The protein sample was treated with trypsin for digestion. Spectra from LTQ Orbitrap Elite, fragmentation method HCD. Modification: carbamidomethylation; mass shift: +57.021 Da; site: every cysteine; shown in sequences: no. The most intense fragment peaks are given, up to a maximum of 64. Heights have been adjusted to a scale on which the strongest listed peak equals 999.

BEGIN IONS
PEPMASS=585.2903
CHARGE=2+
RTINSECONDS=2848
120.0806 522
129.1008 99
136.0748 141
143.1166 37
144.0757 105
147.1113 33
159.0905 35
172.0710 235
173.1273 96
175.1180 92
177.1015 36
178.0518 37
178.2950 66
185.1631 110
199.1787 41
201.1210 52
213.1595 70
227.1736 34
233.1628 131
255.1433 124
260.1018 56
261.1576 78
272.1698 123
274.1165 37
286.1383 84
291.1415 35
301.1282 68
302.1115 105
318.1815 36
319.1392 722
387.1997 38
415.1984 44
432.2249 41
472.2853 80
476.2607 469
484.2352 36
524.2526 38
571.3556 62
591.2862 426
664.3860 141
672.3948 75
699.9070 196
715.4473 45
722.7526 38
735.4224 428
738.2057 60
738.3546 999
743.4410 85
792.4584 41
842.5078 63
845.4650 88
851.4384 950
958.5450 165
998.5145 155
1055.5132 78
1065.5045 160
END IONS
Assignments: y6 738.3546, y7 851.4384, b3 319.1392, immonium F 120.0806, y4 476.2607, y5 591.2862, b2 172.0710, y8 998.5145, internal-FL-CO 233.1628, y2-NH3 255.1433, y2 272.1698, b3-NH3 302.1115, a2 144.0757, y1 175.1180, internal-FL 261.1576, b3-H2O 301.1282, b4-NH3 415.1984, b4 432.2249, internal-GFL 318.1815, a3 291.1415
Putative peptide: NGFLFDGFPR - secure
Modifications: none; Calculated mass: 1168.5665 Da; Cleavages seen: 7 of 9